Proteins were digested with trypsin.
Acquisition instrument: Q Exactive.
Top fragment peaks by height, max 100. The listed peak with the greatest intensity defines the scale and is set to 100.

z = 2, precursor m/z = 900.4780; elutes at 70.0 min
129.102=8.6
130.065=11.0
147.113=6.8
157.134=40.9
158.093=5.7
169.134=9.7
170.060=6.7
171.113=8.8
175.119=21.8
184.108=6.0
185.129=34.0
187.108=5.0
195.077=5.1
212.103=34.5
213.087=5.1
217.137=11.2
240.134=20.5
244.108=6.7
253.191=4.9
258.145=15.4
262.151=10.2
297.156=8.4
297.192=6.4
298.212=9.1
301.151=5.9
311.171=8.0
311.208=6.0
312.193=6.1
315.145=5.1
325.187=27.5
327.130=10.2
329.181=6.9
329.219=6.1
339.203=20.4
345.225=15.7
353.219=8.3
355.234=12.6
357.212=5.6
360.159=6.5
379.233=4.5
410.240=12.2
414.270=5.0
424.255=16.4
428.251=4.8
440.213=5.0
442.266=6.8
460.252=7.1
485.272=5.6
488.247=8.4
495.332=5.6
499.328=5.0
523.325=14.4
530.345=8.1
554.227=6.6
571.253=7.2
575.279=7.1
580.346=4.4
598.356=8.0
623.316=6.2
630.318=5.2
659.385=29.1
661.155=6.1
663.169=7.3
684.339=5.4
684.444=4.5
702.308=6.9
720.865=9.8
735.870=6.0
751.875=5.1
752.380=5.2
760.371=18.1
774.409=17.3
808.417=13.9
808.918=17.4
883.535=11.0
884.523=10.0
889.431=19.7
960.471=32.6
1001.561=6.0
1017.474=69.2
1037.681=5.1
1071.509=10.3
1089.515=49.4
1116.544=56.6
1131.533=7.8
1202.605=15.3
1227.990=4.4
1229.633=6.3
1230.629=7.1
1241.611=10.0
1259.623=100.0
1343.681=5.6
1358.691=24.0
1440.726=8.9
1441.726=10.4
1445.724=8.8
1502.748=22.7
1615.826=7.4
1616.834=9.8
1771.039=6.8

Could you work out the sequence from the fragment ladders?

Precursor m/z 900.4780, charge 2+, neutral mass 1798.941 Da.

From a start of water plus a proton (19.018), the y ions read from the C-terminal end:
y1 147.113: +128.095 = K
y 530.345: +383.232 = an unread stretch
y 659.385: +129.040 = E
y 774.409: +115.024 = D
y 889.431: +115.022 = D
y 960.471: +71.040 = A
y 1089.515: +129.044 = E
y 1202.605: +113.090 = L/I
y 1259.623: +57.018 = G
y 1358.691: +99.068 = V
y 1445.724: +87.033 = S
y 1502.748: +57.024 = G
y 1615.826: +113.078 = L/I
End of the y ladder to MH+: 184.12 = a gap that fits A + L/I (order open)

b series, N-terminal residue first, counted from a proton (1.007):
b2 185.129: +184.122 = a gap that fits A + L/I (order open)
b3 298.212: +113.083 = L/I
b4 355.234: +57.022 = G
b5 442.266: +87.032 = S
b 598.356: +156.090 = a gap that fits R, or G + V (order open)

Combined: [184.122 Da]LGSVGLEADDE[383.232 Da]K. These steps give only the mass of each gap. Any L could be I.

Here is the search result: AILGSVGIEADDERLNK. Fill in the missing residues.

The gap of 184.122 is AI, calculated 184.121.
The gap of 383.232 is RLN, calculated 383.228.
Peptide mass: 1798.942 Da (calculated).

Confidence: very high
Marked peaks:
y1 +K	147.113
y4 +RLN	530.345
y5 +E	659.385
y6 +D	774.409
y7 +D	889.431
y8 +A	960.471
y9 +E	1089.515
y10 +I	1202.605
y11 +G	1259.623
y11 2+	630.318
y12 +V	1358.691
y13 +S	1445.724
y14 +G	1502.748
y14 2+	751.875
y15 +L	1615.826
y15 2+	808.417
b2 +AI	185.129
b3 +L	298.212
b4 +G	355.234
b5 +S	442.266
b7 +VG	598.356
y1-H2O	129.102
y3-NH3	357.212
y9-H2O	1071.509
y11-H2O	1241.611
b5-H2O	424.255
b6-H2O	523.325
b7-H2O	580.346
a2	157.134
a5	414.270
int(LG)	171.113
int(SV)	187.108
int(LGS-H2O)	240.134
int(LGS)	258.145
int(GSVG)	301.151
y14 2+ M+1	752.380
y15 2+ M+1	808.918
y15 M+1	1616.834
Further peaks fit a co-eluting peptide: IMDPNIVGAEHYDVAR (2+, m/z 900.44): y1 175.119, y3 345.225, b3 360.159, y4 460.252, b5 571.253, y5 623.316, b6 684.339, y6 760.371, y9 1017.474, y10 1116.544, y11 1229.633, y13 1440.726